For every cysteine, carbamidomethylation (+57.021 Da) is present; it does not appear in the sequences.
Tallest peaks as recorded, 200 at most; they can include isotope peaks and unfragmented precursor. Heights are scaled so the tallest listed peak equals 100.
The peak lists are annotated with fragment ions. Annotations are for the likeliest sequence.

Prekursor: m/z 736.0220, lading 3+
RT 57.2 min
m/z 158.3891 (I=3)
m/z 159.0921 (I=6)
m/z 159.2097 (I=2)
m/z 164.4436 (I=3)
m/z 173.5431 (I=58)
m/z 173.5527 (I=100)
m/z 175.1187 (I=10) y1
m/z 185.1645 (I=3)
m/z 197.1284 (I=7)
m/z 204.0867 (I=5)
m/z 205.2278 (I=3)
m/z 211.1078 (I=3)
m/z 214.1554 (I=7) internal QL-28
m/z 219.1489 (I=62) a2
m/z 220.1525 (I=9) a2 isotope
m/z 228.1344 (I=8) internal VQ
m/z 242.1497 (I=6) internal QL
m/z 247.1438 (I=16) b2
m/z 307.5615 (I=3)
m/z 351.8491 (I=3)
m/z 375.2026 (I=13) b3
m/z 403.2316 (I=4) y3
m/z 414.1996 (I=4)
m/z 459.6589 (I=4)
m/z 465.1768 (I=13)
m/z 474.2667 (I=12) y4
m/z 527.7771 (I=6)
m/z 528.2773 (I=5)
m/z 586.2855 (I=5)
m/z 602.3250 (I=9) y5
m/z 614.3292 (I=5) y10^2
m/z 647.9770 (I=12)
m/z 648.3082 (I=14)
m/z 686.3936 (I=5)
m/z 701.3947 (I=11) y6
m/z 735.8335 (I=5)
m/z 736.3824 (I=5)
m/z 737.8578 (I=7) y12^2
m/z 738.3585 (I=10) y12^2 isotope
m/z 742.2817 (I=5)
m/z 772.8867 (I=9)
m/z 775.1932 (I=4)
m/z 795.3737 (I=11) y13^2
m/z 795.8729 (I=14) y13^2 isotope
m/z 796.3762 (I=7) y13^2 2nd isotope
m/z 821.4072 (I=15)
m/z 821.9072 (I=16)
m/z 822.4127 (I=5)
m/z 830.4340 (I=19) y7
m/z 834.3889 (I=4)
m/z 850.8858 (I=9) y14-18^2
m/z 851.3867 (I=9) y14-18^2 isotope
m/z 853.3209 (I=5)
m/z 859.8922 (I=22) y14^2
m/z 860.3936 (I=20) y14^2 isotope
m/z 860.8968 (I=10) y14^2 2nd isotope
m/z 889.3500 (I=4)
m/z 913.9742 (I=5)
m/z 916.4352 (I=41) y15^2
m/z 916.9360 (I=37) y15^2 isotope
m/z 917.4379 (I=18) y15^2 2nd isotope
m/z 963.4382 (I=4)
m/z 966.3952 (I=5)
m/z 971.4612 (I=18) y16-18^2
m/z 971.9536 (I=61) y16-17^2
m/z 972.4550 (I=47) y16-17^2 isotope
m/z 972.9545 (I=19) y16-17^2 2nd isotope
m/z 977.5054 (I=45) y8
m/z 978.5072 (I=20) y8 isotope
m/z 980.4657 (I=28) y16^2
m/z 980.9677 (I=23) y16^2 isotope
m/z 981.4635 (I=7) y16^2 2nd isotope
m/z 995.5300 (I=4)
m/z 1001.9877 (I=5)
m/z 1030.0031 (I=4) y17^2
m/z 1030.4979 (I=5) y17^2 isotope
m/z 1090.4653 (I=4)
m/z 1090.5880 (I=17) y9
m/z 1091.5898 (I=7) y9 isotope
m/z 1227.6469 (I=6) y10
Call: FVQLEDCSHIFEVQALDR (secure)
Precursor error: -3.8 ppm | Bonds covered: 15 of 17 | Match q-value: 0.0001 | Organism: Mus musculus | Precursor neutral mass: 2205.044 Da | Order taken from the database: C7-S8, L16-D17

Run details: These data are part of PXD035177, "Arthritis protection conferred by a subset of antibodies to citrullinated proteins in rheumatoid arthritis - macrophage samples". The sample was prepared from Mus musculus. Proteolytic enzyme: trypsin. Instrument: Orbitrap Fusion Lumos, HCD.